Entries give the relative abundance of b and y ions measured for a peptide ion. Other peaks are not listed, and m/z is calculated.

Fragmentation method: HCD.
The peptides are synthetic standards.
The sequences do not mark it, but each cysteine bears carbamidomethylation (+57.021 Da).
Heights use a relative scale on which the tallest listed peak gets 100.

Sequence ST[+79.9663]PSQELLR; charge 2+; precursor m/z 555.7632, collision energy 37
175.119	22	y(1)
269.053	8	b(2)
288.203	10	y(2)
401.287	17	y(3)
421.740	27	y(7)²⁺
530.330	24	y(4)
658.388	30	y(5)
745.420	100	y(6)
842.473	65	y(7)

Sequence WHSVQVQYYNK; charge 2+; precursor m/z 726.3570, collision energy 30
147.113	8	y(1)
261.156	23	y(2)
324.146	100	b(2)
369.190	1	b(6)²⁺
411.178	13	b(3)
424.219	16	y(3)
433.219	2	b(7)²⁺
510.246	3	b(4)
587.282	17	y(4)
633.317	46	y(10)²⁺
638.305	9	b(5)
715.341	11	y(5)
737.373	8	b(6)
814.409	12	y(6)
865.432	9	b(7)
942.468	12	y(7)
1028.495	8	b(8)
1041.536	15	y(8)
1128.568	74	y(9)
1191.558	5	b(9)
1265.627	3	y(10)
1305.601	2	b(10)

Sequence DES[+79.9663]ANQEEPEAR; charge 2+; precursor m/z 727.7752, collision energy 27
175.119	6	y(1)
245.077	8	b(2)
246.156	13	y(2)
375.199	2	y(3)
412.075	6	b(3)
429.701	2	y(7)²⁺
472.251	100	y(4)
486.723	3	y(8)²⁺
597.155	5	b(5)
601.294	39	y(5)
605.740	1	y(10)²⁺
725.214	6	b(6)
730.337	38	y(6)
854.256	4	b(7)
858.395	28	y(7)
972.438	29	y(8)
983.299	3	b(8)
1043.475	8	y(9)
1210.474	3	y(10)

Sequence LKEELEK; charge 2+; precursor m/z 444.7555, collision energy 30
147.113	30	y(1)
242.186	10	b(2)
276.155	13	y(2)
371.229	5	b(3)
388.213	38	y(6)²⁺
389.239	14	y(3)
500.271	12	b(4)
518.282	13	y(4)
613.356	3	b(5)
647.325	100	y(5)
742.398	4	b(6)
775.420	46	y(6)